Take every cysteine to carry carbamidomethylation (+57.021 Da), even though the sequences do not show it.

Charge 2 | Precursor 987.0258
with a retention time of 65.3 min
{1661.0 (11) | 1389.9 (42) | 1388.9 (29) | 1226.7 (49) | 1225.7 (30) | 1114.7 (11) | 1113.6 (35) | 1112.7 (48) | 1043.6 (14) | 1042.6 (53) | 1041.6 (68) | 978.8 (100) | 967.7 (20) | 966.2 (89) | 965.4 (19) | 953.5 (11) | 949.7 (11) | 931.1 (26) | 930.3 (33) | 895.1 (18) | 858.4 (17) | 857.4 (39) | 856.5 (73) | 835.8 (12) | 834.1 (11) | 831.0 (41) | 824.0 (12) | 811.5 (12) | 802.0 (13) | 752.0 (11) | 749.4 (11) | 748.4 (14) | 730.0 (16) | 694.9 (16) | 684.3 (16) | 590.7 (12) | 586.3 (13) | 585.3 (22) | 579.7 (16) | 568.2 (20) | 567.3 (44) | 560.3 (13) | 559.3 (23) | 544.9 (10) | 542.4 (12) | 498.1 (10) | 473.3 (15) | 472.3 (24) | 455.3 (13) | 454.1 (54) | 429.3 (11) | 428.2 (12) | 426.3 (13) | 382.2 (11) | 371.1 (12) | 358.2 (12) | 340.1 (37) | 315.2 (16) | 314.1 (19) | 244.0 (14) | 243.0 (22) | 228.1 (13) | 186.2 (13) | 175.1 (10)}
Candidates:
- (+43.01)-AAGAGTIYLAGKPAEAEALR (prob. 85%)
PTMs: carbamylation on the N-terminus
Precursor mass error: -0.4 ppm
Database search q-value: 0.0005
From protein: Methylmalonyl-CoA beta subunit (mcmB, A0A2N9ARV5)
Protein's organism: Methylorubrum extorquens
Residues whose order the peaks leave open: G3-A4, G11-K12, P13-E15, A16-L19
Fragment assignments: y1 = 175.1 | b2 = 186.2 | b4 = 314.1 | b5 = 371.1 | b6 = 472.3 | y5-NH3 = 542.4 | y5 = 559.3 | b7-H2O = 567.3 | b7-H2O+i = 568.2 | b7 = 585.3 | y13²⁺ = 694.9 | b8 = 748.4 | y15²⁺ = 802.0 | y8 = 856.5 | y8+i = 857.4 | y19²⁺ = 930.3 | y10 = 1041.6 | y10+i = 1042.6 | y11 = 1112.7 | y11+i = 1113.6 | y12 = 1225.7 | y13 = 1388.9

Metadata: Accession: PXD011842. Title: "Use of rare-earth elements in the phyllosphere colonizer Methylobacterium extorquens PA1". Species of origin: Methylorubrum extorquens PA1. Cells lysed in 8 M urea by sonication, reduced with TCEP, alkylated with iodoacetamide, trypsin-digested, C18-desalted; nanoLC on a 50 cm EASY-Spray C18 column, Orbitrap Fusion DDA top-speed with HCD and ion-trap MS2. Recorded for this sample: strain: PA1; material: bacterial cells. The digesting enzyme was trypsin. Mass spectrometer Orbitrap Fusion, fragmentation HCD. The fragment scans are low resolution (about ±0.5 m/z).